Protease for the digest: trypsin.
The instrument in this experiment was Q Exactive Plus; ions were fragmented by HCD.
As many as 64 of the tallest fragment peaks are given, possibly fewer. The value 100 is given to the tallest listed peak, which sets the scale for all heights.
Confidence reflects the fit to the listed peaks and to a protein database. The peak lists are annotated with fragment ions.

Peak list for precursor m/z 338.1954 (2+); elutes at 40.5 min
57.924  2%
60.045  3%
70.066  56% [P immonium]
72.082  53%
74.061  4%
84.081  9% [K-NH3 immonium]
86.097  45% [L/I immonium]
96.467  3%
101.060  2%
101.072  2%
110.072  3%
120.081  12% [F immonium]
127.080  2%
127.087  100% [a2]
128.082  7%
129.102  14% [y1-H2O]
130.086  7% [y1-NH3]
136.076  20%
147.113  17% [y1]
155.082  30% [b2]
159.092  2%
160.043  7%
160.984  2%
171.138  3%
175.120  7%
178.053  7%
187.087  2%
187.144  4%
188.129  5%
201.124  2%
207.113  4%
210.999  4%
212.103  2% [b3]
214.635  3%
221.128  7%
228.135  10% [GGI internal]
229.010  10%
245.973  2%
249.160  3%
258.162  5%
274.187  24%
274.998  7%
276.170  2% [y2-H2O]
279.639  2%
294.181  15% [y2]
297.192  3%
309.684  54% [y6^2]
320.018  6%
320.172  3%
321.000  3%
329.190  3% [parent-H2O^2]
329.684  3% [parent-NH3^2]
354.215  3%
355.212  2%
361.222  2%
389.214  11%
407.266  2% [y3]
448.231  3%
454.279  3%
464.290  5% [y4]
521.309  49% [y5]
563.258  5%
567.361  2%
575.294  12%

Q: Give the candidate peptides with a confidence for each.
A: GPGGIFK, probability 0.99

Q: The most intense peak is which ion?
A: m/z 127.087 is labelled a2, which refers to the first 2 residues (GP), charge 1+, minus CO.

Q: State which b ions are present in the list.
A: b2 and b3.

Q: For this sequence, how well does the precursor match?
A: Calc. m/z 338.1949, error +1.6 ppm.